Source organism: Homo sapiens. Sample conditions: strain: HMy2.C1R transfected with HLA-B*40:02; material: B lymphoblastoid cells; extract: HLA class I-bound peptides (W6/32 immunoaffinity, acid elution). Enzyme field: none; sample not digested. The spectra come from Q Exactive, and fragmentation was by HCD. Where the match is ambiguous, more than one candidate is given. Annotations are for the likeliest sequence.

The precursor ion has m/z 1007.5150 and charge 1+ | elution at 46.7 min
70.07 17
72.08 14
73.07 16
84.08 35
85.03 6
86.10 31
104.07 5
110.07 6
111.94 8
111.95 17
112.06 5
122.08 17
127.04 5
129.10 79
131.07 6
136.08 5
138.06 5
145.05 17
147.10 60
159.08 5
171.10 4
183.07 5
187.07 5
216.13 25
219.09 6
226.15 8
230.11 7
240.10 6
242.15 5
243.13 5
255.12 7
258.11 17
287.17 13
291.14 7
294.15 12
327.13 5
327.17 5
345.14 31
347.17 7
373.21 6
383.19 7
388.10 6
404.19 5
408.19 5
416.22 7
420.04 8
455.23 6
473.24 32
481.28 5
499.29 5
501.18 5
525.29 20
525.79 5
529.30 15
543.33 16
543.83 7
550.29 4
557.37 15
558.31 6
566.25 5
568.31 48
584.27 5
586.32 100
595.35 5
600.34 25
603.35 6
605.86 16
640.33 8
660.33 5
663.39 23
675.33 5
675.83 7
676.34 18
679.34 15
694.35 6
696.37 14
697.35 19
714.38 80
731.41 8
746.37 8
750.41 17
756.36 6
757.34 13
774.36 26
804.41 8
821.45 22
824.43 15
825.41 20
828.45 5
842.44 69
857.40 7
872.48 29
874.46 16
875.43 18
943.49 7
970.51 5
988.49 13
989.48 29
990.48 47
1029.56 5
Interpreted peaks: b6 at 586.32, b7 at 714.38, b8 at 842.44, b6-H2O at 568.31, precursor-NH3 at 990.48, imm K-NH3 at 84.08, b5 at 473.24, b4 at 345.14, imm L/I at 86.10, internal-SK at 216.13, y5 at 663.39, y7 at 821.45, b8-NH3 at 825.41, b7-NH3 at 697.35, b3 at 258.11, y6 at 750.41, b8-H2O at 824.43, b7-H2O at 696.37, internal-ASK at 287.17, y2 at 294.15, internal-EASK at 416.22, a3 at 230.11, b5-H2O at 455.23, internal-LQ at 242.15, b4-H2O at 327.13, b2 at 187.07, a2 at 159.08, y3-H2O at 404.19
Top candidate: GEASKLQQF
Confidence in the match: secure
Mods: none
Elemental formula: C44H70N12O15
Calculated mass: 1006.5084 Da
Explained intensity: 47%
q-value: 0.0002
Source protein: Spectrin beta chain, non-erythrocytic 1 (SPTBN1, Q01082)
Precursor neutral mass: 1006.508 Da
Order taken from the database: G1-E2